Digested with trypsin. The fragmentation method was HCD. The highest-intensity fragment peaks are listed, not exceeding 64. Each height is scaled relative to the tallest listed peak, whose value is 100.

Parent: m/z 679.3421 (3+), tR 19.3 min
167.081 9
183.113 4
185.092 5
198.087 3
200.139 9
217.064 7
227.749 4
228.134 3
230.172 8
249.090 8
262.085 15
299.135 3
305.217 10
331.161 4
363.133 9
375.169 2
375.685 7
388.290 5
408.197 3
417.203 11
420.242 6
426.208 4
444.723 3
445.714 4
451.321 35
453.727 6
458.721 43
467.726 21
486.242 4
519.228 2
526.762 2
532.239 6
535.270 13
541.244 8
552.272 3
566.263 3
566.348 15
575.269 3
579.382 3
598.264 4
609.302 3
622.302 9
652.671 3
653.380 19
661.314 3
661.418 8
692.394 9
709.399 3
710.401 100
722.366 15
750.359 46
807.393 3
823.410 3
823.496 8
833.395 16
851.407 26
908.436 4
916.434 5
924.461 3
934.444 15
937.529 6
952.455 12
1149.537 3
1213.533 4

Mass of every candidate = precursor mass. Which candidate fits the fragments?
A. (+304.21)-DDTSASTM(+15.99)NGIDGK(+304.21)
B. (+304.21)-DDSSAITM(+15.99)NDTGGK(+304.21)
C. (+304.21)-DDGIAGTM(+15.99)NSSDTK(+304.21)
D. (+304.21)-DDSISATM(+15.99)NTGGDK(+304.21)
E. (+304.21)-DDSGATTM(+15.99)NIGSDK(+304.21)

Pick E, (+304.21)-DDSGATTM(+15.99)NIGSDK(+304.21). Number of matched b and y ions: 3 for A, 4 for B, 3 for C, 5 for D and 12 for E.

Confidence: 99%
Fragment assignments: 200.139 (internal NI-28) | 228.134 (internal NI) | 249.090 (internal TM(+15.99)) | 262.085 (internal M(+15.99)N) | 305.217 (whole tag) | 331.161 (internal GATT) | 363.133 (internal TM(+15.99)N) | 375.169 (internal M(+15.99)NI) | 420.242 (b1) | 451.321 (y1) | 535.270 (b2) | 566.348 (y2) | 622.302 (b3) | 653.380 (y3) | 661.314 (b4-18) | 692.394 (y4-18) | 710.401 (y4) | 722.366 (a5) | 750.359 (b5) | 823.410 (a6) | 833.395 (b6-18) | 851.407 (b6) | 924.461 (a7) | 934.444 (b7-18) | 937.529 (y6) | 952.455 (b7) | 1149.537 (b9-64) | 1213.533 (b9)